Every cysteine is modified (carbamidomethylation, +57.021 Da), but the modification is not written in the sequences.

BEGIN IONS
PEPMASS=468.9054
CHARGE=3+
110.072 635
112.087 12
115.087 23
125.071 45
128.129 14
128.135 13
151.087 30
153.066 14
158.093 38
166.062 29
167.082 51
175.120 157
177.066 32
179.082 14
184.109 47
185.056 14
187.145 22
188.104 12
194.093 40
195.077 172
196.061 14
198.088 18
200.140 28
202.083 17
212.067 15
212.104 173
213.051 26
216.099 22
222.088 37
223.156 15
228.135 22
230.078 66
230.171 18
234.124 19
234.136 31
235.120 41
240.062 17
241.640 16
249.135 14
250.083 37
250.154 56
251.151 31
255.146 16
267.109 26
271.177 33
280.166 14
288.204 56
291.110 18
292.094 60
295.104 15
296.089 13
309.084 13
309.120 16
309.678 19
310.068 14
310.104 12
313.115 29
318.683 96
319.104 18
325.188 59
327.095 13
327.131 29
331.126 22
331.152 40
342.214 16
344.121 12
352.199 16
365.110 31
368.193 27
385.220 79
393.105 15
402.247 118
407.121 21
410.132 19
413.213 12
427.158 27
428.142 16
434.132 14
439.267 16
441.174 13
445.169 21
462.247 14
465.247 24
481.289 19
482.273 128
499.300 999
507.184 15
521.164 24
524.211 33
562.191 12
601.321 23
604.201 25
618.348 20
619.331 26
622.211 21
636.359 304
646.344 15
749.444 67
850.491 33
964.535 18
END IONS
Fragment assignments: {"y1+": 175.120, "y2+": 288.204, "y3+": 402.247, "y4+": 499.300, "y4++": 250.154, "y5+": 636.359, "y5++": 318.683, "y6+": 749.444, "y7+": 850.491, "y8+": 964.535, "b2+": 212.104, "b3+": 327.131, "b4+": 441.174, "y1-NH3+": 158.093, "y2-NH3+": 271.177, "y3-NH3+": 385.220, "y4-H2O+": 481.289, "y4-NH3+": 482.273, "y4-NH3++": 241.640, "y5-NH3+": 619.331, "b2-H2O+": 194.093, "b2-NH3+": 195.077, "b3-H2O+": 309.120, "b3-NH3+": 310.104, "a2+": 184.109, "internal NT-CO": 188.104, "internal NT-H2O": 198.088, "internal NL-CO": 200.140, "internal N(+0.98)N-CO": 202.083, "internal NT": 216.099, "internal IH-CO": 223.156, "internal NL": 228.135, "internal N(+0.98)N": 230.078, "internal HP": 235.120, "internal IH": 251.151, "internal PNL": 325.188, "internal N(+0.98)NN": 344.121, "internal TIH": 352.199, "internal N(+0.98)NNT": 445.169, "internal IHPN": 462.247, "imm. H": 110.072, "imm. R-NH3": 112.087}
Possible identities:
1. NPN(+0.98)NNTIHPNLR [fair]
2. NPNN(+0.98)NTIHPNLR [speculative]
Protein: Aminopeptidase N (Anpep, P97449)

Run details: Sample species: Mus musculus. Recorded for this sample: strain: C57BL/6J; material: pancreatic islets.